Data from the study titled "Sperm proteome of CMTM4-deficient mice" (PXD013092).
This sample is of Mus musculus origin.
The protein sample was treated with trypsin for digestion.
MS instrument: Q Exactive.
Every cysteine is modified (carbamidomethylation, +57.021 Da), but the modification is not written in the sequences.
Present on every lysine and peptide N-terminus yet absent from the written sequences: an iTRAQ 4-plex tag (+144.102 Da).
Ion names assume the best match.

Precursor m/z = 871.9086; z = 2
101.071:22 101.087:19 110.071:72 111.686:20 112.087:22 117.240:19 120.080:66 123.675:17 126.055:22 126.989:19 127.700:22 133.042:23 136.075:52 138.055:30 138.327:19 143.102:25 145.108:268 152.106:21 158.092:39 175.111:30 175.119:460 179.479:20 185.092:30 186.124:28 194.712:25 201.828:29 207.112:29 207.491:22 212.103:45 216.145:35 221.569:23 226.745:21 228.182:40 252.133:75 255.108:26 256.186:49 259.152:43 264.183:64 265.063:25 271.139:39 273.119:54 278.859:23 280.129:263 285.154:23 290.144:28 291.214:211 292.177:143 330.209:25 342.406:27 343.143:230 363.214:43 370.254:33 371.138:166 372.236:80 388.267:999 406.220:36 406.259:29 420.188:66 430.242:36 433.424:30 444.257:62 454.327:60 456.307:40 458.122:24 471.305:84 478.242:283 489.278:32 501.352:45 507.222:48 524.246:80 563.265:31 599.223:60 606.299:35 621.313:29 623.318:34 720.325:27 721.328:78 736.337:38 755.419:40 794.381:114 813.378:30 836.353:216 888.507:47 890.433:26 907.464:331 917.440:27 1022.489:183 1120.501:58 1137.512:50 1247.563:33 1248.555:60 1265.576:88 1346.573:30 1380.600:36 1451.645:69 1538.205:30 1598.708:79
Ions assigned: y1 +R (175.119); y2 +D (290.144); y4 +SF (524.246); y5 +V (623.318); y7 +GN (794.381); y8 +I (907.464); y9 +D (1022.489); y10 +D (1137.512); y11 +Q (1265.576); y12 +D (1380.600); y13 +A (1451.645); b1 +F (292.177); b2 +A (363.214); b3 +D (478.242); b4 +Q (606.299); b5 +D (721.328); b6 +D (836.353); b9 +IGN (1120.501); y1-NH3 (158.092); y2-NH3 (273.119); y3-NH3 (420.188); y4-NH3 (507.222); y6-NH3 (720.325); y8-NH3 (890.433); y11-H2O (1247.563); y11-NH3 (1248.555); a1 (264.183); internal GNV (271.139); internal IGN (285.154); Q immonium (101.071); R-NH3 immonium (112.087); F immonium (120.080); intact tag (145.108)
Peptide candidates: {"FADQDDIGNVSFDR": "secure"}
Molecular formula: C72[13C]3H111N20[15N]O27 | Calculated monoisotopic mass: 1741.8029 Da | Intensity explained: 45% | Source protein: Serine/threonine-protein phosphatase 6 regulatory subunit 3 (Ppp6r3, Q922D4) | Protein positions: 540-553